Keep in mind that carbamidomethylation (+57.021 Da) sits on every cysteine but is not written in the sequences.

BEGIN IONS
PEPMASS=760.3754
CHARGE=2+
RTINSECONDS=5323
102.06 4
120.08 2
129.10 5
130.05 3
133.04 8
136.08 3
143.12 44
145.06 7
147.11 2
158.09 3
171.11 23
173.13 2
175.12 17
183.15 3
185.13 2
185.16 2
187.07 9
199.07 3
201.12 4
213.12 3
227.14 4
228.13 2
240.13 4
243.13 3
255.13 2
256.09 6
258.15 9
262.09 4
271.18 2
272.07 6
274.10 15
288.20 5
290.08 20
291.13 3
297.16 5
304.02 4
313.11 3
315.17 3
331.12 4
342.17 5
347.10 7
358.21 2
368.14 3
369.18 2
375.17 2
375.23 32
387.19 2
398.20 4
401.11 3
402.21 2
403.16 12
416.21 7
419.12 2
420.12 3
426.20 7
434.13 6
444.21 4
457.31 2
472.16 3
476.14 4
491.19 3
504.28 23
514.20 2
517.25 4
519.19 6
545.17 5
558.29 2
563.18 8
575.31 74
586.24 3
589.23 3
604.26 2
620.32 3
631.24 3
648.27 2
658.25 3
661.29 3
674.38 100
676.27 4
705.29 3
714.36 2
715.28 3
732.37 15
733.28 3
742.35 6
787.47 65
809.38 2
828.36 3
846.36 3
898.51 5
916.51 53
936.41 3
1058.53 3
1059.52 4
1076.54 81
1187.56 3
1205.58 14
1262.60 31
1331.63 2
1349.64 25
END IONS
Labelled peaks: 175.12 [y1]; 288.20 [y2]; 375.23 [y3]; 504.28 [y4]; 575.31 [y5]; 674.38 [y6]; 787.47 [y7]; 916.51 [y8]; 1076.54 [y9]; 1205.58 [y10]; 1262.60 [y11]; 1349.64 [y12]; 171.11 [b2]; 258.15 [b3]; 315.17 [b4]; 444.21 [b5]; 733.28 [b7]; 846.36 [b8]; 158.09 [y1-NH3]; 271.18 [y2-NH3]; 358.21 [y3-NH3]; 558.29 [y5-NH3]; 898.51 [y8-H2O]; 1058.53 [y9-H2O]; 1059.52 [y9-NH3]; 1331.63 [y12-H2O]; 240.13 [b3-H2O]; 297.16 [b4-H2O]; 426.20 [b5-H2O]; 715.28 [b7-H2O]; 828.36 [b8-H2O]; 143.12 [a2]; 416.21 [a5]; 705.29 [a7]; 145.06 [int. SG]; 173.13 [int. LS-CO]; 187.07 [int. GE]; 201.12 [int. LS]; 243.13 [int. EI]; 256.09 [int. SGE-H2O]; 262.09 [int. EC-CO]; 272.07 [int. EC-H2O]; 274.10 [int. SGE]; 290.08 [int. EC]; 347.10 [int. GEC]; 387.19 [int. LSGE]; 401.11 [int. ECE-H2O]; 403.16 [int. CEI]; 419.12 [int. ECE]; 434.13 [int. SGEC]; 476.14 [int. GECE]; 102.06 [imm E]; 133.04 [imm C(cam)]
Suggested sequence: GLSGECEIVAESLR (99%)
Mods: only the fixed ones
Chemical formula: C62H106N18O24S
Precursor mass error: +0.9 ppm
Intensity explained: 83%
From protein: GTPase Obg (obgE, A0AAI8MM32)
Taxon: Helicobacter cinaedi
Neutral mass: 1518.736 Da
Order not fixed by the main ion series: G1-L2

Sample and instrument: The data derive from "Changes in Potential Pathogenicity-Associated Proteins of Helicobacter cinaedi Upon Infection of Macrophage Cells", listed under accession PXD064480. The sample was prepared from Helicobacter cinaedi CCUG 18818 = ATCC BAA-847. Sample conditions: strain: ATCC BAA-847. The proteins had been digested by trypsin. For these measurements the instrument was Q Exactive HF.